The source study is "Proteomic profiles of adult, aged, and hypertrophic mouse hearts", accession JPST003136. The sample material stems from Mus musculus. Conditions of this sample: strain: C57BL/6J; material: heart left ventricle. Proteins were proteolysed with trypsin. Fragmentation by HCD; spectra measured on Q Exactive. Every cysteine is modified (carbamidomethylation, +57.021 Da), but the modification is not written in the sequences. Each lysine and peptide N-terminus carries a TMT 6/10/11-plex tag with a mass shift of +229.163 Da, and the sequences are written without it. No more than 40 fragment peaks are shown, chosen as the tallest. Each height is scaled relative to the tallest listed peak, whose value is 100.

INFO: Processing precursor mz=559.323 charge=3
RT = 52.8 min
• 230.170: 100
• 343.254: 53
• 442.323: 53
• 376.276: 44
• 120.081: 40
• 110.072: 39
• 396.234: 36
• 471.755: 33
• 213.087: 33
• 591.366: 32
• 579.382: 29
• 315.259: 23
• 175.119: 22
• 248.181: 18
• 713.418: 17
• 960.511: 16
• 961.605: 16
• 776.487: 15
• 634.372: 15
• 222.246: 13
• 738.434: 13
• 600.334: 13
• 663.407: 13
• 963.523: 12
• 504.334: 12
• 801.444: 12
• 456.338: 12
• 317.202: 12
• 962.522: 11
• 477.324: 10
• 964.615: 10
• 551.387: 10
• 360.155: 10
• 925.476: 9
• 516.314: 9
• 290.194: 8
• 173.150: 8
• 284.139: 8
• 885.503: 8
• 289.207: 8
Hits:
- LVHPDFFSQK - confident
Molecular formula: C74[13C]8H124N16[15N]2O19 | Theoretical neutral mass: 1674.9499 Da | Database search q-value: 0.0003 | Source protein: Iron-sulfur cluster co-chaperone protein HscB (Hscb, Q8K3A0) | Protein positions: 99-108 | Taxon: Mus musculus | Neutral mass: 1674.947 Da
Ion assignments:
376.28 y1
504.33 y2
591.37 y3
738.43 y4
885.50 y5
343.25 b1
442.32 b2
579.38 b3
290.19 b3++
396.23 b5++
315.26 a1
551.39 a3
213.09 int. PD
360.16 int. PDF
110.07 imm. H
120.08 imm. F
230.17 whole tag